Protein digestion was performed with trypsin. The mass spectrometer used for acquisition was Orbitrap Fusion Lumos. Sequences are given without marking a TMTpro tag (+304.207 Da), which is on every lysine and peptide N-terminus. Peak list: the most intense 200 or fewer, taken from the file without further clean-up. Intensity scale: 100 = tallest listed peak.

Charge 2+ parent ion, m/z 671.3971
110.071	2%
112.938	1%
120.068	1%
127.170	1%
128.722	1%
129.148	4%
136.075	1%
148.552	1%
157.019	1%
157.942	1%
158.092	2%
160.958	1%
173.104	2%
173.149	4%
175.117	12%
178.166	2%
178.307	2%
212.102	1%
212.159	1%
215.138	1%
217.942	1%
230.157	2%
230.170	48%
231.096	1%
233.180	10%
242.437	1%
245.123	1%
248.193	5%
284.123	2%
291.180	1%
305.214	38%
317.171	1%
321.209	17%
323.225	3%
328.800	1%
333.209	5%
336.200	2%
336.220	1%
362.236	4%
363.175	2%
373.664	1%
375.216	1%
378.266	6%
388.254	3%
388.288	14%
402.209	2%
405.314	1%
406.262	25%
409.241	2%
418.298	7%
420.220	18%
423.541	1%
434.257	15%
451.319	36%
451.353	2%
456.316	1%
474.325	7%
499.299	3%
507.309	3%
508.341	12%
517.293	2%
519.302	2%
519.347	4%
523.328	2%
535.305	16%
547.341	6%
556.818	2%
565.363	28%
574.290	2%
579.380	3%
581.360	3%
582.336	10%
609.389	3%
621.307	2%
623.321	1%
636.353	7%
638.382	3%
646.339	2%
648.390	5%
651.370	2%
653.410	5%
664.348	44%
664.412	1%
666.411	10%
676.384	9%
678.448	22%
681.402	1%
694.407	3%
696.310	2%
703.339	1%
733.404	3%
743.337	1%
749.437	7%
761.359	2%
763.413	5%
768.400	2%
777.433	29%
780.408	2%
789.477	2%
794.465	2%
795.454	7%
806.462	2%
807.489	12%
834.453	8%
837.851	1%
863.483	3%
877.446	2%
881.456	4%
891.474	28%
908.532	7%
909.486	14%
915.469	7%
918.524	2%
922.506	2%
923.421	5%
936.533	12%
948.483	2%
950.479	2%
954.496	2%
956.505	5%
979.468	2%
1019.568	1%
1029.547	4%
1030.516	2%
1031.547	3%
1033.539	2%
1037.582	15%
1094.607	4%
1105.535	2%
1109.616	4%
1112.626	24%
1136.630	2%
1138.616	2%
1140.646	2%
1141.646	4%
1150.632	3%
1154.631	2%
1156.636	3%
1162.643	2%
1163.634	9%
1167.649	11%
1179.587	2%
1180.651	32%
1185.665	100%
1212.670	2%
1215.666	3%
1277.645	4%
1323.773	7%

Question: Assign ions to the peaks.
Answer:
mz,ion
451.319,y(1)
508.341,y(2)
609.389,y(3)
666.411,y(4)
795.454,y(5)
908.532,y(6)
434.257,b(1)
547.341,b(2)
676.384,b(3)
733.404,b(4)
834.453,b(5)
891.474,b(6)
406.262,a(1)
519.347,a(2)
648.390,a(3)
806.462,a(5)
863.483,a(6)
305.214,tag ion

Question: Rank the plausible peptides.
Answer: ELEGTGK 99%

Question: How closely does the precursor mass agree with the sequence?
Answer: m/z (calc) = 671.3971; error = 0.0 ppm.

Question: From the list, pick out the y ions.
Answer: y1, y2, y3, y4, y5 and y6.

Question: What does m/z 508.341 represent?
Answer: m/z 508.341 is assigned as y(2), that is, the last 2 residues (GK), charge 1+.